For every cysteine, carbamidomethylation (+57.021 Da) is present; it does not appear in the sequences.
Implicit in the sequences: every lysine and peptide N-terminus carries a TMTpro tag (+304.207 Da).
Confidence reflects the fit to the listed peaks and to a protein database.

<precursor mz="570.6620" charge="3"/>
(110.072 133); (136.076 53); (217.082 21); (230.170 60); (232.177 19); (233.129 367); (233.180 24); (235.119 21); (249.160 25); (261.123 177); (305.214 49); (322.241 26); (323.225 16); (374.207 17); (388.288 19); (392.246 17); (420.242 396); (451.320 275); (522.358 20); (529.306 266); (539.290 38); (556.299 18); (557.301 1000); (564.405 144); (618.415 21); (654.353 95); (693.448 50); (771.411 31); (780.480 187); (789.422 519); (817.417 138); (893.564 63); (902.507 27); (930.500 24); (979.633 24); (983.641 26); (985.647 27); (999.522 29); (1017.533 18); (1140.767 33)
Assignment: DHPYISEIK, 99%
PTMs: only the fixed ones; Chemical formula: C66[13C]14H126N14[15N]4O22; Precursor error: -0.2 ppm; Bond coverage: 8 of 8; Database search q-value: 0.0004
Peaks accounted for: 110.072 (imm(H)); 136.076 (imm(Y)); 217.082 (int(SE)); 233.129 (int(PY-CO)); 235.119 (int(HP)); 261.123 (int(PY)); 305.214 (whole tag); 374.207 (int(PYI)); 392.246 (a1+); 420.242 (b1+); 451.320 (y1+); 529.306 (a2+); 539.290 (b2-H2O+); 557.301 (b2+); 564.405 (y2+); 654.353 (b3+); 693.448 (y3+); 780.480 (y4+); 789.422 (a4+); 817.417 (b4+); 893.564 (y5+); 902.507 (a5+); 930.500 (b5+); 999.522 (b6-H2O+); 1017.533 (b6+)

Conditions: The sample under study is from Homo sapiens. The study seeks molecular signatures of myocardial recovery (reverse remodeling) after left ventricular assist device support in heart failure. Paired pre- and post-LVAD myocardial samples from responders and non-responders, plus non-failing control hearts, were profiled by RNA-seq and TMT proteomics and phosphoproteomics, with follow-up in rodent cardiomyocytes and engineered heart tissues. The peptides come from proteins digested with trypsin. The spectra were recorded on Q Exactive HF-X. The peak lists were processed by MaxQuant, which moves fragments of known charge to their 1+ m/z.